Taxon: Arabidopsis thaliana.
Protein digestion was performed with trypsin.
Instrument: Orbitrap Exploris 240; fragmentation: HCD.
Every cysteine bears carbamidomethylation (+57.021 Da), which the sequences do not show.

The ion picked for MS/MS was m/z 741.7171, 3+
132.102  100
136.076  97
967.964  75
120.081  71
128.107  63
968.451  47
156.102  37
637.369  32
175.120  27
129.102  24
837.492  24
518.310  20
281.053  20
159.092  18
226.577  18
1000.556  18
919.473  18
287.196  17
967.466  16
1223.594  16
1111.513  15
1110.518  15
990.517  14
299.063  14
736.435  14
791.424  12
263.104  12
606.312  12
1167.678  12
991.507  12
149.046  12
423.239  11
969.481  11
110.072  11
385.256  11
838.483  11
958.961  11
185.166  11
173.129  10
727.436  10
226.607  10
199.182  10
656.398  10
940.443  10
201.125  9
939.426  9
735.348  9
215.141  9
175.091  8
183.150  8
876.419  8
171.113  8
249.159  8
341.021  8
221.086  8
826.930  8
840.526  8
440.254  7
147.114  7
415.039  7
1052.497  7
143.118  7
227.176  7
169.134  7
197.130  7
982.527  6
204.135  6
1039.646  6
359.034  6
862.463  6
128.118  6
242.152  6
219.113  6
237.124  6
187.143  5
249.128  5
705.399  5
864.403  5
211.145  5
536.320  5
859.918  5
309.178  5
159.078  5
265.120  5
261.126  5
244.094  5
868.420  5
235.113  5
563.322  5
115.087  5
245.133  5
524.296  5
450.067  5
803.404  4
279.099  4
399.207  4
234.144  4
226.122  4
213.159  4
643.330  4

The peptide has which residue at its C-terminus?
R = arginine.

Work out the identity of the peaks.
175.120 → y1
423.239 → y3
536.320 → y4
637.369 → y5
736.435 → y6
837.492 → y7
1000.556 → y8
876.419 → b7
1110.518 → b9
1223.594 → b10
518.310 → y4-H2O
982.527 → y8-H2O
735.348 → b12-H2O++
120.081 → imm(F)
136.076 → imm(Y)
1111.513 → b9 M+1

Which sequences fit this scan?
KLFEDNEYALYTVTLFTR
Reliability: 99%

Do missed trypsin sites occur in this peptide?
The sequence shows 1: after K1.

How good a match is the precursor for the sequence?
m/z calculated: 741.7159. Resulting error: +1.6 ppm.